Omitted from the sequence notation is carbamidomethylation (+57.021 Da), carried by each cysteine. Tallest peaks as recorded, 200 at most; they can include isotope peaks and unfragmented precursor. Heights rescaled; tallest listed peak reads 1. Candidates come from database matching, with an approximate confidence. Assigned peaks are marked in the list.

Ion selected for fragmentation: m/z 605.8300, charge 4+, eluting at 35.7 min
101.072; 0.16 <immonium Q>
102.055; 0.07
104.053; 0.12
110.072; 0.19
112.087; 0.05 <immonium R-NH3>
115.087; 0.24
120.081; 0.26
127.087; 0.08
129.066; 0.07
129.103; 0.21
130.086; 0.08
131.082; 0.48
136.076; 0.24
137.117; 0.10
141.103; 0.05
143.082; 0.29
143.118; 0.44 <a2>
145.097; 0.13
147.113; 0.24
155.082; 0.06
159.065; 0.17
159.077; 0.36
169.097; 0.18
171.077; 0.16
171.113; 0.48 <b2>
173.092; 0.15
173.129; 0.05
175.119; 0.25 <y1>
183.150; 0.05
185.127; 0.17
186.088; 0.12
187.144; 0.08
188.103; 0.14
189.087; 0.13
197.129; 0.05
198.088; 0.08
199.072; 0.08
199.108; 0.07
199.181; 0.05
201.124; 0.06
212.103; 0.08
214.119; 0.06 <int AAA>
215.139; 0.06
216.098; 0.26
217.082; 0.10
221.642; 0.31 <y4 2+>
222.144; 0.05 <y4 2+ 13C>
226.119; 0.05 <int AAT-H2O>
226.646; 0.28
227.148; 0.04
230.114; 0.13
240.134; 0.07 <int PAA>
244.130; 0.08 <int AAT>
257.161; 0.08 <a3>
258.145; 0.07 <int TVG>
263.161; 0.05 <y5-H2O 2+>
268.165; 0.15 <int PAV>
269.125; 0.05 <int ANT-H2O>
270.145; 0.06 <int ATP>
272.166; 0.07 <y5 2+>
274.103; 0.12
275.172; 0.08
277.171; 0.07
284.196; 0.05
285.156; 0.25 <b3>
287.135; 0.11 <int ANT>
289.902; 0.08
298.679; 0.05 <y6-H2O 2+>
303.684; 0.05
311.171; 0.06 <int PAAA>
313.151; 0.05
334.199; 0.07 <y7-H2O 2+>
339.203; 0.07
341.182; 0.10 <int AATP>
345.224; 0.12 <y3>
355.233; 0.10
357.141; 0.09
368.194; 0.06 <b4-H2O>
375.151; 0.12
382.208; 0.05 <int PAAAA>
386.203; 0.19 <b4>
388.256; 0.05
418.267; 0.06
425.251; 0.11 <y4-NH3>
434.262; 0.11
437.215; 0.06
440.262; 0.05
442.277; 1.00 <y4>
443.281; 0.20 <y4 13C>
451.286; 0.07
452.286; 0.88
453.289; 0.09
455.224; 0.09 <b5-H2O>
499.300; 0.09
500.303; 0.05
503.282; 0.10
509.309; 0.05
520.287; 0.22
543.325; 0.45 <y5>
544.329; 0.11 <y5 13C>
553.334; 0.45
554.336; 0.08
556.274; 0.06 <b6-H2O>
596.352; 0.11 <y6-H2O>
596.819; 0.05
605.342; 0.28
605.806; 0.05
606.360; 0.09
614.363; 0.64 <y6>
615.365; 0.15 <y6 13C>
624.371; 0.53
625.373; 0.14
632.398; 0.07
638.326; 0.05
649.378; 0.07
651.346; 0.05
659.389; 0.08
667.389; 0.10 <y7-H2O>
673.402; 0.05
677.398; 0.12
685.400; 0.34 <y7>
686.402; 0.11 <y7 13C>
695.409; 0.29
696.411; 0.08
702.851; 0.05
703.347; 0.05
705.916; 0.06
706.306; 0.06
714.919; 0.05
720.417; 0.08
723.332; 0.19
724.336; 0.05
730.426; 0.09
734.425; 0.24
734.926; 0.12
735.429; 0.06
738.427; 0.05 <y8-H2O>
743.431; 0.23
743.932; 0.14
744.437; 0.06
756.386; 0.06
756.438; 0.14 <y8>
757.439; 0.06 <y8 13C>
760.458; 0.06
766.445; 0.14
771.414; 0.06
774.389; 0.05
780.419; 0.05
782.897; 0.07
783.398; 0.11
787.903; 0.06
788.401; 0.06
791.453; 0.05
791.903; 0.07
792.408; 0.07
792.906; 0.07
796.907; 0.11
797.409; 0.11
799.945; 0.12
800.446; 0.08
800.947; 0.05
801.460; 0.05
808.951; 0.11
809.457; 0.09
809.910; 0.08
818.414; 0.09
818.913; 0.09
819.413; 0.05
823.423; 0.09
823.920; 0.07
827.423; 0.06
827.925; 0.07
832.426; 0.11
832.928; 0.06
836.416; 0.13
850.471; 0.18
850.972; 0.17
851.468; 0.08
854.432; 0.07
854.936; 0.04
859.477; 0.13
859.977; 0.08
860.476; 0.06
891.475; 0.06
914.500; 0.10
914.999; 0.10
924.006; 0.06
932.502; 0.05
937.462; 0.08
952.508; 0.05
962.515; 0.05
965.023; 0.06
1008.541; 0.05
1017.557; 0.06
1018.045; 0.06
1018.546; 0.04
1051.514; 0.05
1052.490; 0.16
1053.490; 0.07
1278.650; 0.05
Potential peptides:
* VANTSTQTVGPRPAAAAAAAATPAVR	0.90
Mods: none; Chemical formula: C102H174N34O34; Intensity explained: 30%; Bond coverage: 10 of 25; Source protein: Polyadenylate-binding protein 3 (PABPC3, Q9H361); Protein positions: 476-501; Precursor neutral mass: 2419.291 Da; Residues the ladder does not order: V1-A2, S5-A18, A24-V25
Likely co-fragmented peptide: TAIHEVM[+15.9949]EQQTISIAK (3+), giving 147.113 is y1 | 173.092 is b2 | 418.267 is y4 | 632.398 is y6 | 651.346 is b6 | 760.458 is y7 | 1017.557 is y9

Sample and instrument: Origin (species): Homo sapiens. Recorded for this sample: strain: HEK293; material: cells; method: SILAC labelling; fraction: 03. Proteins were proteolysed with trypsin. The experiment used HCD for fragmentation.